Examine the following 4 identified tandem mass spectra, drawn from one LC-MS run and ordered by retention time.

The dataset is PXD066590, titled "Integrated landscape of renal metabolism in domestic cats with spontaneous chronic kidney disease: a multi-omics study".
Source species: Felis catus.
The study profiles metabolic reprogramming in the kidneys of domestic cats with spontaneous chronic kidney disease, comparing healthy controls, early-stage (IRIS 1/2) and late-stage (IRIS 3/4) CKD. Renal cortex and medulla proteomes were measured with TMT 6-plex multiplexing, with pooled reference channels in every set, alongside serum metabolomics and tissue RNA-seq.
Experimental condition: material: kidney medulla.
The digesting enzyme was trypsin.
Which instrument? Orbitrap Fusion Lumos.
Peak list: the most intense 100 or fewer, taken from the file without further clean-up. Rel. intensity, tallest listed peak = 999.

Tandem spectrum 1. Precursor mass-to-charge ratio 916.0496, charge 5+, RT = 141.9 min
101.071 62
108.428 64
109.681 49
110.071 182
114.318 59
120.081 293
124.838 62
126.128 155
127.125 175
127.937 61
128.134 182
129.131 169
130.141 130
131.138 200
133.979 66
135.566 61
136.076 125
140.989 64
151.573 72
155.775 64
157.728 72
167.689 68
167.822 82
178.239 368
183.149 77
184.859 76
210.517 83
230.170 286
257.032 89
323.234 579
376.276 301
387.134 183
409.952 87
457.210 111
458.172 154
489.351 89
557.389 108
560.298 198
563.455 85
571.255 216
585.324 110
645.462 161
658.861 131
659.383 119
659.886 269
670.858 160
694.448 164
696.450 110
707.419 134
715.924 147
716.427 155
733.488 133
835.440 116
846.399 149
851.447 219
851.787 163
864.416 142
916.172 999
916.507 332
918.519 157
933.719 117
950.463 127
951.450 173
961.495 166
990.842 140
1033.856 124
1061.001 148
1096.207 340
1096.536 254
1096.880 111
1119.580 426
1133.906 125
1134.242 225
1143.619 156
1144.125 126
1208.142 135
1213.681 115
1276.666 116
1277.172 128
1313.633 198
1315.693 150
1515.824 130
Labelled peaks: 376.28 y(1), 645.46 y(3), 323.23 y(3)++, 1143.62 y(15)++, 1208.14 y(16)++, 1276.67 y(17)++, 851.45 y(17)+++, 961.50 y(20)+++, 1096.21 y(24)+++, 1133.91 y(25)+++, 387.13 b(3), 458.17 b(4), 571.26 b(5), 101.07 Imm-Q, 110.07 Imm-H, 120.08 Imm-F, 230.17 tag ion, 126.13 reporter ion, 127.13 reporter ion, 128.13 reporter ion, 129.13 reporter ion, 130.14 reporter ion, 131.14 reporter ion, 851.79 y(17)+++ 13C, 1096.54 y(24)+++ 13C, 1134.24 y(25)+++ 13C, 1144.13 y(15)++ 13C, 1277.17 y(17)++ 13C
Peptide: C(cam)PEALFQPSFLGMESC(cam)GIHETTFNSIMK(tmt)C(cam)DVDIRK(tmt)
Confidence in the match: 90%
Other candidates: none in contention
Mass error: -0.4 ppm; Explained intensity: 42%; Backbone bonds with an ion: 11 of 34; Neutral mass: 4575.212 Da; Order not fixed by the main ion series: C1-E3, F6-F10, G12-S15, C16-I18, T21-D32, I33-R34

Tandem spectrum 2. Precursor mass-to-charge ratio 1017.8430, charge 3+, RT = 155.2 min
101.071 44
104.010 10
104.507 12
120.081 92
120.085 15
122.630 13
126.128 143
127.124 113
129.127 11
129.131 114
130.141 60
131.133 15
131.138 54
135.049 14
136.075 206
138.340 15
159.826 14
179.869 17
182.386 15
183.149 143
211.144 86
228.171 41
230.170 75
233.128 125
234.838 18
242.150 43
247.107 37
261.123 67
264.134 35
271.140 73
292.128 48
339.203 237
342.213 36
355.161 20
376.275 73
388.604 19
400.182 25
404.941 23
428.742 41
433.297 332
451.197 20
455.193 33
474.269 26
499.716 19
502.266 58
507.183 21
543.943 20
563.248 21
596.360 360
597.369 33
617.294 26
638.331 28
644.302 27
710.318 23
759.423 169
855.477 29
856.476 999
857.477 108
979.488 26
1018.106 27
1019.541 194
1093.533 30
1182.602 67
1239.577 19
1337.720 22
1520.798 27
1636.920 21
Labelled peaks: 376.28 y(1), 433.30 y(2), 596.36 y(3), 759.42 y(4), 856.48 y(5), 428.74 y(5)++, 1019.54 y(6), 1182.60 y(7), 1520.80 y(10), 271.14 b(3), 979.49 b(9), 1093.53 b(11), 644.30 b(6)-H2O, 1239.58 b(12)-NH3, 183.15 internal PL-CO, 211.14 internal PL, 233.13 internal YP-CO, 242.15 internal LQ, 261.12 internal YP, 264.13 internal QY-CO, 292.13 internal QY, 339.20 internal PLQ, 400.18 internal GNVE, 455.19 internal QYY, 502.27 internal PLQY, 101.07 Imm-Q, 120.08 Imm-F, 136.08 Imm-Y, 230.17 tag ion, 126.13 reporter ion, 127.12 reporter ion, 129.13 reporter ion, 129.13 reporter ion, 130.14 reporter ion, 131.13 reporter ion, 131.14 reporter ion, 597.37 y(3) 13C, 857.48 y(5) 13C
Peptide: VGNVEYFGLGGYAGFPLQYYPYYGK(tmt)
Confidence in the match: 90%
Other candidates: none in contention
Mass error: +0.5 ppm; Explained intensity: 88%; Backbone bonds with an ion: 11 of 24; Protein match: Sodium/potassium-transporting ATPase subunit beta (ATP1B1, A0ABI7W9M3); Position in protein: 224-248; Neutral mass: 3050.507 Da; Order not fixed by the main ion series: V1-N3, V4-L9, Y12-F15, P16-Q18

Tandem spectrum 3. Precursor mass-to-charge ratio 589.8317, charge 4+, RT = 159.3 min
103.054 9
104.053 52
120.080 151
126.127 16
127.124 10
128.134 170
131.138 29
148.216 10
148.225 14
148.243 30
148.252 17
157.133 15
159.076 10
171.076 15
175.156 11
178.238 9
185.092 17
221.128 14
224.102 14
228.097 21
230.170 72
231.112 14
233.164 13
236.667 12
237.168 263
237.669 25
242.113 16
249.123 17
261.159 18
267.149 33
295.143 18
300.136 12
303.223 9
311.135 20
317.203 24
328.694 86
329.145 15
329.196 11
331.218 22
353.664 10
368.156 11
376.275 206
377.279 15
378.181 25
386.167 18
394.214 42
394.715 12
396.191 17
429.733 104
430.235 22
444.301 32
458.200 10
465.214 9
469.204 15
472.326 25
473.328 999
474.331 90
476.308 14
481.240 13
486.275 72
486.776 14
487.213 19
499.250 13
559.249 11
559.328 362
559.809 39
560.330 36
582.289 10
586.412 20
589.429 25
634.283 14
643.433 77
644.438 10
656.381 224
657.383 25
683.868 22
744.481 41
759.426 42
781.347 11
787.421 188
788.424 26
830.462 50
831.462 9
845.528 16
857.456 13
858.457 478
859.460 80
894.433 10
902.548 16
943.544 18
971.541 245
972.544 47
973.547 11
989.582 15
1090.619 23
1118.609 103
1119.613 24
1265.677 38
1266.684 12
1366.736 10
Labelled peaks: 376.28 y(1), 473.33 y(2), 237.17 y(2)++, 586.41 y(3), 643.43 y(4), 744.48 y(5), 845.53 y(6), 902.55 y(7), 989.58 y(8), 331.22 b(1), 444.30 b(2), 559.33 b(3), 656.38 b(4), 787.42 b(5), 858.46 b(6), 971.54 b(7), 1118.61 b(8), 1265.68 b(9), 1366.74 b(10), 303.22 a(1), 759.43 a(5), 830.46 a(6), 943.54 a(7), 1090.62 a(8), 159.08 internal GT, 221.13 internal FT-CO, 231.11 internal FT-H2O, 233.16 internal IF-CO, 249.12 internal FT, 261.16 internal IF, 267.15 internal FF-CO, 295.14 internal FF, 300.14 internal PMA, 378.18 internal FFT-H2O, 396.19 internal FFT, 104.05 Imm-M, 120.08 Imm-F, 230.17 tag ion, 126.13 reporter ion, 127.12 reporter ion, 128.13 reporter ion, 131.14 reporter ion, 237.67 y(2)++ 13C, 377.28 y(1) 13C, 474.33 y(2) 13C, 560.33 b(3) 13C, 644.44 y(4) 13C, 657.38 b(4) 13C, 788.42 b(5) 13C, 831.46 a(6) 13C, 859.46 b(6) 13C, 972.54 b(7) 13C, 973.55 b(7) 13C2, 1119.61 b(8) 13C, 1266.68 b(9) 13C
Peptide: (tmt)-TLDPMAIFFTSGTTGLPK(tmt) via the M+1 peak
Confidence in the match: 99%
Other candidates: none in contention
Explained intensity: 83%; Backbone bonds with an ion: 17 of 17; Protein match: medium-chain acyl-CoA ligase (ACSM1, A0ABI7Z394); Position in protein: 217-234; Neutral mass: 2355.298 Da (M+1 peak); Order not fixed by the main ion series: none

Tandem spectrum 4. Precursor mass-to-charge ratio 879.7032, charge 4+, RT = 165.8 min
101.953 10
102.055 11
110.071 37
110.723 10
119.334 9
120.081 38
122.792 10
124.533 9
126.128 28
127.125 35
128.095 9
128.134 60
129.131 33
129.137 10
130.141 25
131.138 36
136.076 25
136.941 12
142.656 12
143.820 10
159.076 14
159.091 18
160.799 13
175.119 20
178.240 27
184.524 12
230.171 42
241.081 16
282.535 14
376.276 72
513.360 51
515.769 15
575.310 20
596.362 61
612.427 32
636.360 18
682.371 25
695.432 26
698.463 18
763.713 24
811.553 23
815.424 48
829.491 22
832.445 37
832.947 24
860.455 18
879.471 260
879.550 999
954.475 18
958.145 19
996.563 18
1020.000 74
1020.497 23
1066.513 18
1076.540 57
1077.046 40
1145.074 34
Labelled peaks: 175.12 y(1), 829.49 y(6), 832.45 y(13)++, 954.48 y(15)++, 1020.00 y(16)++, 1076.54 y(17)++, 1145.07 y(18)++, 763.71 y(18)+++, 513.36 b(3), 612.43 b(4), 159.08 internal AS, 102.06 Imm-E, 110.07 Imm-H, 136.08 Imm-Y, 159.09 Imm-W, 230.17 tag ion, 126.13 reporter ion, 127.13 reporter ion, 128.13 reporter ion, 129.13 reporter ion, 129.14 reporter ion, 130.14 reporter ion, 131.14 reporter ion, 832.95 y(13)++ 13C, 1020.50 y(16)++ 13C, 1077.05 y(17)++ 13C
Peptide: (tmt)-VLAVNQENEHLMEDYERLASDLLEWIR via the M+1 peak
Confidence in the match: 90%
Other candidates: none in contention
Explained intensity: 31%; Backbone bonds with an ion: 9 of 26; Protein match: Actinin alpha 4 (ACTN4, A0ABI8AA22); Position in protein: 397-423; Neutral mass: 3514.784 Da (M+1 peak); Order not fixed by the main ion series: V1-A3, N5-E9, E13-D14, Y15-D21, L22-I26